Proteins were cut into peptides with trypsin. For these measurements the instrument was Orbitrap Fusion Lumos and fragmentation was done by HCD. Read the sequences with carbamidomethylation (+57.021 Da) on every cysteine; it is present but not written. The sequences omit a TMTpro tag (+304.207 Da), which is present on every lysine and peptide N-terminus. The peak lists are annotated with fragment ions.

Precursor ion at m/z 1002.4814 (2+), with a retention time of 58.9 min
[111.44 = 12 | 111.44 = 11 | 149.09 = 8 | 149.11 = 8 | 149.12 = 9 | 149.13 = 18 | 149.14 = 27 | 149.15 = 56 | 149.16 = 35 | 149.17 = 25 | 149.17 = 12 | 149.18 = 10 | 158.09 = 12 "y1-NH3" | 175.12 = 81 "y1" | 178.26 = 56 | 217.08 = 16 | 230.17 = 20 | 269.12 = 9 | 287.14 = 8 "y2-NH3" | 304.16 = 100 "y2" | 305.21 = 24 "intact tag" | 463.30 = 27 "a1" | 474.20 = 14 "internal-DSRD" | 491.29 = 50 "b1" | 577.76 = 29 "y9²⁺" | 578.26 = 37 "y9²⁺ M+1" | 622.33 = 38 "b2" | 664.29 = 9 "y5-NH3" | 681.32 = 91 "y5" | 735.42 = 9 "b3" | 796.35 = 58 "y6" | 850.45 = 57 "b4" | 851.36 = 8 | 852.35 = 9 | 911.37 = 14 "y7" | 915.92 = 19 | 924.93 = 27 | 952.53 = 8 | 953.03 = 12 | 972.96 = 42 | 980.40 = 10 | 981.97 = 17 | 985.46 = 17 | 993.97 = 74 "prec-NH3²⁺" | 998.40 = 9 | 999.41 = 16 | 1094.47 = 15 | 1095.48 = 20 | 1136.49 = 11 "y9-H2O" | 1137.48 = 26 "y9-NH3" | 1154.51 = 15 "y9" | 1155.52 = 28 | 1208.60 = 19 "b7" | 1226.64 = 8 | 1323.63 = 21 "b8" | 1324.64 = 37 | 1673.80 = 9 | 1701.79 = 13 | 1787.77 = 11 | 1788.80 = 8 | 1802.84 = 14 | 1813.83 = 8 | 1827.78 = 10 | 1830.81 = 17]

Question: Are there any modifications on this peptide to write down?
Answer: None.

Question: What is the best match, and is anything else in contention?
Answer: WMIDSRDDFTEER, 99%

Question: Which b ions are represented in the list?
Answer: b1, b2, b3, b4, b7 and b8.

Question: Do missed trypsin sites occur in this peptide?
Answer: 1, on the C-terminal side of R6.

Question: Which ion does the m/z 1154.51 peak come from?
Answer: m/z 1154.51 is y9: the last 9 residues (SRDDFTEER), charge 1+.